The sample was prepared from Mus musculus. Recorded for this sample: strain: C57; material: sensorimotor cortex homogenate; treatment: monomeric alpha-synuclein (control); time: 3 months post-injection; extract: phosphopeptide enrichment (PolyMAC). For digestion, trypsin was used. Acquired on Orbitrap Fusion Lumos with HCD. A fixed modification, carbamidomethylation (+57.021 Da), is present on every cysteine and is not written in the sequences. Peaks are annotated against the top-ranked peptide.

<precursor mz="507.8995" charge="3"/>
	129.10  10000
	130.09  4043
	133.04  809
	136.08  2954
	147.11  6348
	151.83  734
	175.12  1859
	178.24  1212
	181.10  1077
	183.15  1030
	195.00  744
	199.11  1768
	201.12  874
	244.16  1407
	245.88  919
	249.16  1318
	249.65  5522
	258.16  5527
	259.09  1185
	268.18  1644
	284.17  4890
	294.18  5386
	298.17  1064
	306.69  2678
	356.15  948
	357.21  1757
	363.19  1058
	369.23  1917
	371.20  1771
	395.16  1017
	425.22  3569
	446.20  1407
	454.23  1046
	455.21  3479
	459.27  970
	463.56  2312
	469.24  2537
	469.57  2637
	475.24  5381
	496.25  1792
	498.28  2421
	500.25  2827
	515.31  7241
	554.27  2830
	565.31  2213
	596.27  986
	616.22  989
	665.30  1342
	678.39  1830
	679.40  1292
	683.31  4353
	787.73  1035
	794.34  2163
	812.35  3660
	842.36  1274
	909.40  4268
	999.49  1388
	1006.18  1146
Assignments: 147.11 [y1] | 294.18 [y2] | 425.22 [y3] | 554.27 [y4] | 683.31 [y5] | 812.35 [y6] | 909.40 [y7] | 455.21 [y7^2] | 129.10 [y1-H2O] | 130.09 [y1-NH3] | 665.30 [y5-H2O] | 794.34 [y6-H2O] | 446.20 [y7-H2O^2] | 268.18 [b2-NH3] | 515.31 [b4-H3PO4] | 258.16 [b4-H3PO4^2] | 306.69 [b5-H3PO4^2] | 371.20 [b6-H3PO4^2] | 999.49 [b8-H3PO4] | 500.25 [b8-H3PO4^2] | 475.24 [prec-H3PO4^3] | 259.09 [int EE] | 356.15 [int PEE]
Call: KRFT[+79.9663]PEEEMFK (confidence 99%)
PTMs: phosphorylation on T4
Formula: C65H101N16O22PS
Precursor mass error: +2.1 ppm
Bond coverage: 7 of 10
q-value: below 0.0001
Source protein: Ankyrin-2 (Ank2, Q8C8R3)
Position in protein: 2539-2549
Stretches of unproven order: K1-T4